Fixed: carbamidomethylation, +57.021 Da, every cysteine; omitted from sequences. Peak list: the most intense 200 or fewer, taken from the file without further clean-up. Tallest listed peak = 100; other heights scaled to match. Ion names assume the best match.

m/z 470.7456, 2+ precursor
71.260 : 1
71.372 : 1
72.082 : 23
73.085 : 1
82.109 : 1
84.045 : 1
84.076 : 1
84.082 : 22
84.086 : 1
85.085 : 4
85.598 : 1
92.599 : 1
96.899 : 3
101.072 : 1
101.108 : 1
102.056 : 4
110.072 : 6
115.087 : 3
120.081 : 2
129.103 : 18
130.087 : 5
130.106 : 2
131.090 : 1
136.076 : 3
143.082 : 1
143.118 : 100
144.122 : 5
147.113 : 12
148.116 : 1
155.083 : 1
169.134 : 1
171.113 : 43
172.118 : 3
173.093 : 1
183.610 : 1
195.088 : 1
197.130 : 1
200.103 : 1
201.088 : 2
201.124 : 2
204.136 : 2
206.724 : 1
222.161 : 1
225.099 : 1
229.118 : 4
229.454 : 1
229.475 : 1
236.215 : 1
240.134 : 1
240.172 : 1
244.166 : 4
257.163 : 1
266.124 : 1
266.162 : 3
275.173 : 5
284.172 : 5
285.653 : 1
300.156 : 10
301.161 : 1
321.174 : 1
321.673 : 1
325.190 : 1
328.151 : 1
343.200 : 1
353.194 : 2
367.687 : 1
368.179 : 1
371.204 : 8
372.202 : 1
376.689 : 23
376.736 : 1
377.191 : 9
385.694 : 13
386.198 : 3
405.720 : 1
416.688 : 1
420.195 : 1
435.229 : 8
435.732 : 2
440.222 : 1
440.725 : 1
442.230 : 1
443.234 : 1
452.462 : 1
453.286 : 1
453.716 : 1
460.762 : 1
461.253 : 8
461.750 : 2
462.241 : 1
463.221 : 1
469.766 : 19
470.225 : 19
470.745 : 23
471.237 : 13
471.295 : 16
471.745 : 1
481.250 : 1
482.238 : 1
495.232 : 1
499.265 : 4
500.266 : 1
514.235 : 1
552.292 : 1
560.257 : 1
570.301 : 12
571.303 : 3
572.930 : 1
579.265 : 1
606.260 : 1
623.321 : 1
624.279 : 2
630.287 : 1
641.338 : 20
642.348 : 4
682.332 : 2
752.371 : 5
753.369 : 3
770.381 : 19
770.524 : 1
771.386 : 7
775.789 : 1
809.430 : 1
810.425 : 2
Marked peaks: y1 = 147.113, y2 = 284.172, y3 = 371.204, y4 = 499.265, y5 = 570.301, y5²⁺ = 285.653, y6 = 641.338, y6²⁺ = 321.174, y7 = 770.381, y7²⁺ = 385.694, y8²⁺ = 435.229, b2 = 171.113, b3 = 300.156, b5 = 442.230, y1-H2O = 129.103, y1-NH3 = 130.087, y2-H2O = 266.162, y3-H2O = 353.194, y4-H2O = 481.250, y4-NH3 = 482.238, y5-H2O = 552.292, y6-H2O = 623.321, y7-H2O = 752.371, y7-H2O²⁺ = 376.689, a2 = 143.118, precursor²⁺ = 470.745, int(AA-CO) = 115.087, int(AA) = 143.082, int(EA-CO) = 173.093, int(AQ) = 200.103, int(EA) = 201.088, int(VE-CO) = 201.124, int(SH) = 225.099, int(VE) = 229.118, immonium V = 72.082, immonium E-H2O = 84.045, immonium K-NH3 = 84.082, immonium Q = 101.072, immonium K = 101.108, immonium E = 102.056, immonium H = 110.072, immonium V isotope = 73.085, immonium K-NH3 isotope = 85.085, y1-H2O isotope = 130.106, y1-NH3 isotope = 131.090, a2 isotope = 144.122, y1 isotope = 148.116, b2 isotope = 172.118, b3 isotope = 301.161, y6²⁺ isotope = 321.673, y7-H2O²⁺ isotope = 377.191, y7²⁺ isotope = 386.198, y8²⁺ isotope = 435.732, y4 isotope = 500.266, y5 isotope = 571.303, y7-H2O isotope = 753.369, y7 isotope = 771.386
Matches:
1) AVEAAQSHK, probability 0.99
Mods: none
Formula: C39H65N13O14
Calculated mass: 939.4774 Da
Precursor mass error: -0.8 ppm
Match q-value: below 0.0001
Protein: Alanine aminotransferase 2 (Gpt2, Q8BGT5)
Species: Mus musculus
Stretches of unproven order: none

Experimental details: Organism: Mus musculus. Sample conditions: material: primary hepatocytes; genotype: liver-specific Cluh knockout. Protease for the digest: trypsin. The peptide ions were fragmented by HCD; the mass spectrometer was Q Exactive.